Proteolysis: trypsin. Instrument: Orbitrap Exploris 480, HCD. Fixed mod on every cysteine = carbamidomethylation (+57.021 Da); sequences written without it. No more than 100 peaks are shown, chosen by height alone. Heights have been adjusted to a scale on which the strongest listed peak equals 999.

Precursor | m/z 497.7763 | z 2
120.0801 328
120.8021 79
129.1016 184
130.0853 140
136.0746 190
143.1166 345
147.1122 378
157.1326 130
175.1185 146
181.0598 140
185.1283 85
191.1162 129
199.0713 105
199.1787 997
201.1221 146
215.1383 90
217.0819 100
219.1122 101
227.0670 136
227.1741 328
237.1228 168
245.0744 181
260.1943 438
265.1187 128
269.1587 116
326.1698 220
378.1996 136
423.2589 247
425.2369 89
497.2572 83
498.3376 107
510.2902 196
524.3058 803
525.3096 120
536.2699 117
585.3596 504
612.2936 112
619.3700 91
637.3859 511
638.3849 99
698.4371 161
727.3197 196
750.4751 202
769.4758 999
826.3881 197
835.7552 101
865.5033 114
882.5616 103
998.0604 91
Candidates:
- EDLLTYLK, probability 99%
Modifications: none
Chemical formula: C46H75N9O15
Mass error: -0.2 ppm
Precursor neutral mass: 993.538 Da
Residues whose order the peaks leave open: none
Peak labels: 129.1016 (y(1)-H2O), 130.0853 (y(1)-NH3), 136.0746 (imm Y), 147.1122 (y(1)), 217.0819 (a(2)), 227.0670 (b(2)-H2O), 245.0744 (b(2)), 260.1943 (y(2)), 378.1996 (int(LTY)), 423.2589 (y(3)), 524.3058 (y(4)), 525.3096 (y(4) M+1), 619.3700 (y(5)-H2O), 637.3859 (y(5)), 638.3849 (y(5) M+1), 750.4751 (y(6)), 865.5033 (y(7))